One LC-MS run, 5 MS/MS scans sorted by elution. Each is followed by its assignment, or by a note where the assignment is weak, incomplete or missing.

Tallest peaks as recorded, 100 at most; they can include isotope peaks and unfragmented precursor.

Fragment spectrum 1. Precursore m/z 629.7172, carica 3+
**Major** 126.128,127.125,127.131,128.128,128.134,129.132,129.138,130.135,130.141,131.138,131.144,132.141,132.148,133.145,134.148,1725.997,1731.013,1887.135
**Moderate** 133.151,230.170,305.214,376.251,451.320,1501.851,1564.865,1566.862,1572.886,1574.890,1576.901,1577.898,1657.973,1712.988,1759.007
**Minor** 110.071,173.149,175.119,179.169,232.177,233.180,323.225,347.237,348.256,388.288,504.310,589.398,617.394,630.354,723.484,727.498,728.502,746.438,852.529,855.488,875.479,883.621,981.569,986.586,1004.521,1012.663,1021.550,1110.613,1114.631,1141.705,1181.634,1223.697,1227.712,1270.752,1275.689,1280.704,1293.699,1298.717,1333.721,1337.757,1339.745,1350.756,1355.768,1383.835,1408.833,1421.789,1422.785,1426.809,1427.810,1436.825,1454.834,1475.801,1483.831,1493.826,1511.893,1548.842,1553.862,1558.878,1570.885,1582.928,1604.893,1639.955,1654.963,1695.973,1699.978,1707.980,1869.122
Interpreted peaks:
  451.320 y1 +K(tmtpro)
  883.621 y2 +K(tmtpro)
  1012.663 y3 +E
  1141.705 y4 +E
  1270.752 y5 +E
  1383.835 y6 +I
  1511.893 y7 +Q
  376.251 b1 +(tmtpro)-A
  504.310 b2 +Q
  617.394 b3 +I
  746.438 b4 +E
  875.479 b5 +E
  1004.521 b6 +E
  1436.825 b7 +K(tmtpro)
  348.256 a1
  589.398 a3
  1408.833 a7
  1887.135 prec
  305.214 intact tag
  126.128 tag reporter
  127.125 tag reporter
  127.131 tag reporter
  128.128 tag reporter
  128.134 tag reporter
  129.132 tag reporter
  129.138 tag reporter
  130.135 tag reporter
  130.141 tag reporter
  131.138 tag reporter
  131.144 tag reporter
  132.141 tag reporter
  132.148 tag reporter
  133.145 tag reporter
  133.151 tag reporter
  134.148 tag reporter
Putative IDs:
1. (tmtpro)-AQIEEEK(tmtpro)K(tmtpro) - 55%
2. (tmtpro)-AQLEEEK(tmtpro)K(tmtpro) - 35%

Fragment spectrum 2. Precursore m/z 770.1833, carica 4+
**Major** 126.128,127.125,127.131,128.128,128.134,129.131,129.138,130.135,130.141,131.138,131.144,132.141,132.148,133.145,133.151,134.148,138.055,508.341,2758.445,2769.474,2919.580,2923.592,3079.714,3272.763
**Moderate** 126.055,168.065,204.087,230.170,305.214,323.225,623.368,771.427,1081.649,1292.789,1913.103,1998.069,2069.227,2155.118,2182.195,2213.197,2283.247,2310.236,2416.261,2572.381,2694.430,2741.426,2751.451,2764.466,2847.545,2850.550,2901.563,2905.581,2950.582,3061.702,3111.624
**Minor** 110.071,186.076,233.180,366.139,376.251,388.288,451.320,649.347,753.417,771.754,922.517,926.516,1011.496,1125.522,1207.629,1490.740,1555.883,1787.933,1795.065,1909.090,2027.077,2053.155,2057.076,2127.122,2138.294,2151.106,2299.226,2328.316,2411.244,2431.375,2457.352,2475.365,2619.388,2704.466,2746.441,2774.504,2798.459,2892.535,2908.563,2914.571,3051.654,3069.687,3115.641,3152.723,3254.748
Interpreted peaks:
  451.320 y1 +K(tmtpro)
  508.341 y2 +G
  623.368 y3 +D
  1125.522 y7
  376.251 b1 +(tmtpro)-A
  649.347 b4 +SGE
  1081.649 b5 +K(tmtpro)
  305.214 intact tag
  126.128 tag reporter
  127.125 tag reporter
  127.131 tag reporter
  128.128 tag reporter
  128.134 tag reporter
  129.131 tag reporter
  129.138 tag reporter
  130.135 tag reporter
  130.141 tag reporter
  131.138 tag reporter
  131.144 tag reporter
  132.141 tag reporter
  132.148 tag reporter
  133.145 tag reporter
  133.151 tag reporter
  134.148 tag reporter
Putative IDs:
1. (tmtpro)-ASGEK(tmtpro)PITQK(tmtpro)DEEEDGK(tmtpro) - 90%
Mass error: +0.2 ppm; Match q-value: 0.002

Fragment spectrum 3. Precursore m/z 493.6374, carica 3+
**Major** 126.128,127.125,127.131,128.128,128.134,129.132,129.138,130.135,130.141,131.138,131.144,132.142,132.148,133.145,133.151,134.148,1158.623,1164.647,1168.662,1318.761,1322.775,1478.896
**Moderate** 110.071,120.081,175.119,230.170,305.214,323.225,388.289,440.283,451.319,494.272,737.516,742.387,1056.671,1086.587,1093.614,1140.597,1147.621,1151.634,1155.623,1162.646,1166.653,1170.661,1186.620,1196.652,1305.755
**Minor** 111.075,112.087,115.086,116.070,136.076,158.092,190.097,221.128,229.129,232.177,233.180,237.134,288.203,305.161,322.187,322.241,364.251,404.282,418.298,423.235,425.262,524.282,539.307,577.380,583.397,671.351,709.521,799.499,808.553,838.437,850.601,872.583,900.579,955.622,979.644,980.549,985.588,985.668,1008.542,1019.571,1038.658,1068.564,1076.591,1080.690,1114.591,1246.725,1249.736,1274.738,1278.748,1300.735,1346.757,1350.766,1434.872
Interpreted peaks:
  175.119 y1 +R
  322.187 y2 +F
  423.235 y3 +T
  524.282 y4 +T
  671.351 y5 +F
  742.387 y6 +A
  737.516 b1 +(tmtpro)-K(tmtpro)
  808.553 b2 +A
  955.622 b3 +F
  1056.671 b4 +T
  158.092 y1-NH3
  305.161 y2-NH3
  1038.658 b4-H2O
  709.521 a1
  1478.896 prec
  112.087 immonium R-NH3
  120.081 immonium F
  305.214 intact tag
  126.128 tag reporter
  127.125 tag reporter
  127.131 tag reporter
  128.128 tag reporter
  128.134 tag reporter
  129.132 tag reporter
  129.138 tag reporter
  130.135 tag reporter
  130.141 tag reporter
  131.138 tag reporter
  131.144 tag reporter
  132.142 tag reporter
  132.148 tag reporter
  133.145 tag reporter
  133.151 tag reporter
  134.148 tag reporter
Putative IDs:
1. (tmtpro)-K(tmtpro)AFTTFR - 90%
Mass error: +0.1 ppm; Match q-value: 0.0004; From protein: Inositol 1,4,5-trisphosphate-gated calcium channel ITPR1 (Itpr1, P29994)

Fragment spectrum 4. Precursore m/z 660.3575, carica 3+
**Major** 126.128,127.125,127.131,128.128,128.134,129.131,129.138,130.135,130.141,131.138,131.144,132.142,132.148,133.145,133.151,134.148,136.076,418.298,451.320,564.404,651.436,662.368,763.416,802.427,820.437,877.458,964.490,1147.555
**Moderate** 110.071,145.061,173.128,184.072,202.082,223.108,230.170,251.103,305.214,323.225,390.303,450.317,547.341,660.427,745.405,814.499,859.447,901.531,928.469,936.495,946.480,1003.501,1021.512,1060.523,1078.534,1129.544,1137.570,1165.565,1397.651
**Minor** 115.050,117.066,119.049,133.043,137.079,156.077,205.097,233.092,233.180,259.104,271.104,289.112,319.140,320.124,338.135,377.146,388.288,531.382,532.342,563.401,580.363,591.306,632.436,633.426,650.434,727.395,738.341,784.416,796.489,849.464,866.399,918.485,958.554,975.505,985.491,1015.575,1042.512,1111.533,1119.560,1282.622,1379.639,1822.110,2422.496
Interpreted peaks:
  451.320 y1 +K(tmtpro)
  564.404 y2 +I
  651.436 y3 +S
  814.499 y4 +Y
  901.531 y5 +S
  958.554 y6 +G
  1015.575 y7 +G
  418.298 b1 +(tmtpro)-I
  547.341 b2 +E
  662.368 b3 +D
  763.416 b4 +T
  820.437 b5 +G
  877.458 b6 +G
  964.490 b7 +S
  1021.512 b8 +G
  1078.534 b9 +G
  1165.565 b10 +S
  633.426 y3-H2O
  796.489 y4-H2O
  745.405 b4-H2O
  802.427 b5-H2O
  859.447 b6-H2O
  946.480 b7-H2O
  1003.501 b8-H2O
  1060.523 b9-H2O
  1147.555 b10-H2O
  1397.651 b12-H2O
  390.303 a1
  849.464 a6
  936.495 a7
  1137.570 a10
  115.050 internal GG
  117.066 internal GS-CO
  145.061 internal GS
  184.072 internal GGS-H2O
  202.082 internal GGS
  223.108 internal SY-CO
  233.092 internal SY-H2O
  251.103 internal SY
  259.104 internal GGSG
  289.112 internal SGGS
  320.124 internal SYS-H2O
  338.135 internal SYS
  136.076 immonium Y
  305.214 intact tag
  126.128 tag reporter
  127.125 tag reporter
  127.131 tag reporter
  128.128 tag reporter
  128.134 tag reporter
  129.131 tag reporter
  129.138 tag reporter
  130.135 tag reporter
  130.141 tag reporter
  131.138 tag reporter
  131.144 tag reporter
  132.142 tag reporter
  132.148 tag reporter
  133.145 tag reporter
  133.151 tag reporter
  134.148 tag reporter
  137.079 immonium Y M+1
Putative IDs:
1. (tmtpro)-IEDTGGSGGSYSIK(tmtpro) - 99%
Mass error: +0.1 ppm; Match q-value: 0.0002; From protein: Beclin-1 (Becn1, Q91XJ1)

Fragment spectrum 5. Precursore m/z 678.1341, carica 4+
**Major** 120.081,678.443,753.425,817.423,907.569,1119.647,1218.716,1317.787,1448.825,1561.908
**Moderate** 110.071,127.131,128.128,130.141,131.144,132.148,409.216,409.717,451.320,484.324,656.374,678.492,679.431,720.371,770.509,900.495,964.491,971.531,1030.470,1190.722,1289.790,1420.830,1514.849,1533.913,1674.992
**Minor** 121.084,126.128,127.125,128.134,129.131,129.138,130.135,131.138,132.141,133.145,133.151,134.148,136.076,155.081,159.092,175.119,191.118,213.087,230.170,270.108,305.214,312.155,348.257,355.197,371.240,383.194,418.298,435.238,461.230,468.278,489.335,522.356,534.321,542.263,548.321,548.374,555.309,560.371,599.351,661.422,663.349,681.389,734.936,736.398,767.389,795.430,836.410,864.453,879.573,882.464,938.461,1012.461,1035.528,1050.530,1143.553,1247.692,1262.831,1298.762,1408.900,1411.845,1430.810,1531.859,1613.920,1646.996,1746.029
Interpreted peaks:
  175.119 y1 +R
  435.238 y3 +LM(ox)
  548.321 y4 +I
  663.349 y5 +D
  720.371 y6 +G
  817.423 y7 +P
  409.216 y7²⁺
  964.491 y8 +F
  1035.528 y9 +A
  418.298 b1 +(tmtpro)-L
  489.335 b2 +A
  560.371 b3 +A
  770.509 b5 +PI
  907.569 b6 +H
  1119.647 b8 +PD
  1218.716 b9 +V
  1317.787 b10 +V
  1448.825 b11 +M
  1561.908 b12 +L
  1674.992 b13 +I
  1746.029 b14 +A
  371.240 y3-CH4SO
  484.324 y4-CH4SO
  599.351 y5-CH4SO
  656.374 y6-CH4SO
  753.425 y7-CH4SO
  900.495 y8-CH4SO
  971.531 y9-CH4SO
  1430.810 b11-H2O
  879.573 a6
  1190.722 a9
  1289.790 a10
  1420.830 a11
  1533.913 a12
  1646.996 a13
  155.081 internal PG
  213.087 internal PD
  270.108 internal PGD
  312.155 internal PDV
  383.194 internal PGDI
  542.263 internal PDVVM
  110.071 immonium H
  120.081 immonium F
  305.214 intact tag
  126.128 tag reporter
  127.125 tag reporter
  127.131 tag reporter
  128.128 tag reporter
  128.134 tag reporter
  129.131 tag reporter
  129.138 tag reporter
  130.135 tag reporter
  130.141 tag reporter
  131.138 tag reporter
  131.144 tag reporter
  132.141 tag reporter
  132.148 tag reporter
  133.145 tag reporter
  133.151 tag reporter
  134.148 tag reporter
  121.084 immonium F M+1
  409.717 y7²⁺ M+1
Putative IDs:
1. (tmtpro)-LAAPIHPDVVMLIAFPGDILM(ox)R - 99%
Mass error: -0.3 ppm; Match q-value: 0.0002

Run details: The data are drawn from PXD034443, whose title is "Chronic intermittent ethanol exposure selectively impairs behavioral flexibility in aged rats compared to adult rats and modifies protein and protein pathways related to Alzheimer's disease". This one is from Rattus norvegicus. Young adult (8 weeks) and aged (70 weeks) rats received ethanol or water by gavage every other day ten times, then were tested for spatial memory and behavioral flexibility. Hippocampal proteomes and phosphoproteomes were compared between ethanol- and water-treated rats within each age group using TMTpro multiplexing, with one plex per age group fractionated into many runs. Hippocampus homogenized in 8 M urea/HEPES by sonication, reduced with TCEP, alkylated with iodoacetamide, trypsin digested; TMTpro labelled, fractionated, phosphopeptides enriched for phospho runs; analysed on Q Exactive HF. The sample: material: hippocampus; time: young adult (8 weeks old at start); tmt mix: ethanol gavage and water gavage rats; fraction: 23. The protease here was trypsin. Instrument for these spectra: Q Exactive HF.